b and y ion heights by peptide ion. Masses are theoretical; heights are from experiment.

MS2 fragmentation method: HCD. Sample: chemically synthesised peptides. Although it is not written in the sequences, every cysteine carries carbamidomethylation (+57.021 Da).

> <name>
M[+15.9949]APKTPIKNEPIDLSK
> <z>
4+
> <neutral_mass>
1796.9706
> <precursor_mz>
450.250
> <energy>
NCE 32
|MZ|Int.|Annotation|
|:---|:---|:---|
|147.113|30|y1+|
|174.118|1|y3++|
|219.080|17|b2+|
|231.632|1|y4++|
|234.145|52|y2+|
|273.141|1|b5++|
|321.668|4|b6++|
|333.188|1|b9+++|
|336.700|10|y6++|
|347.229|27|y3+|
|408.553|4|b11+++|
|418.575|5|y11+++|
|446.248|3|b12+++|
|462.256|100|y4+|
|499.279|4|b9++|
|522.285|7|b14+++|
|522.290|7|y9++|
|545.275|9|b5+|
|563.800|17|b10++|
|575.340|17|y5+|
|578.832|3|y10++|
|612.326|10|b11++|
|627.359|9|y11++|
|642.328|1|b6+|
|672.393|18|y6+|
|677.882|3|y12++|
|755.412|7|b7+|
|801.435|7|y7+|
|883.507|1|b8+|
|915.478|6|y8+|
|1043.573|3|y9+|
$$$$

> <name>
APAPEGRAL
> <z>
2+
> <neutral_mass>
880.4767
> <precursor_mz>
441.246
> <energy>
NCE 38
|MZ|Int.|Annotation|
|:---|:---|:---|
|132.102|1|y1+|
|169.097|58|b2+|
|203.139|1|y2+|
|240.134|6|b3+|
|321.682|38|y6++|
|337.187|1|b4+|
|357.201|1|y7++|
|359.240|1|y3+|
|405.727|1|y8++|
|416.262|35|y4+|
|545.304|30|y5+|
|642.357|100|y6+|
|679.352|1|b7+|
|713.394|44|y7+|
|810.447|6|y8+|
$$$$

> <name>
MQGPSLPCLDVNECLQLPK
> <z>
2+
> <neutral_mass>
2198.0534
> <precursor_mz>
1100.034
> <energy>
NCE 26
|MZ|Int.|Annotation|
|:---|:---|:---|
|147.113|1|y1+|
|244.166|41|y2+|
|260.106|6|b2+|
|317.128|4|b3+|
|357.250|14|y3+|
|485.308|6|y4+|
|501.213|4|b5+|
|598.392|3|y5+|
|614.297|86|b6+|
|711.349|1|b7+|
|758.423|6|y6+|
|793.389|20|y13++|
|849.931|5|y14++|
|871.380|3|b8+|
|887.466|4|y7+|
|941.974|24|y16++|
|970.484|63|y17++|
|984.464|6|b9+|
|1001.508|12|y8+|
|1034.514|5|y18++|
|1099.491|5|b10+|
|1198.559|4|b11+|
|1215.604|16|y10+|
|1312.602|1|b12+|
|1328.688|5|y11+|
|1441.645|1|b13+|
|1488.719|4|y12+|
|1585.771|100|y13+|
|1698.855|1|y14+|
|1939.962|1|y17+|
|1955.902|1|b17+|
$$$$

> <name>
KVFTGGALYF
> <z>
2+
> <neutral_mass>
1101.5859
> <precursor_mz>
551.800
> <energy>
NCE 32
|MZ|Int.|Annotation|
|:---|:---|:---|
|166.086|87|y1+|
|228.171|1|b2+|
|329.150|44|y2+|
|331.187|1|b7++|
|375.239|3|b3+|
|442.234|1|y3+|
|469.261|1|b9++|
|476.287|2|b4+|
|590.330|7|b6+|
|661.367|56|b7+|
|774.451|100|b8+|
|875.430|2|y8+|
|937.514|25|b9+|
$$$$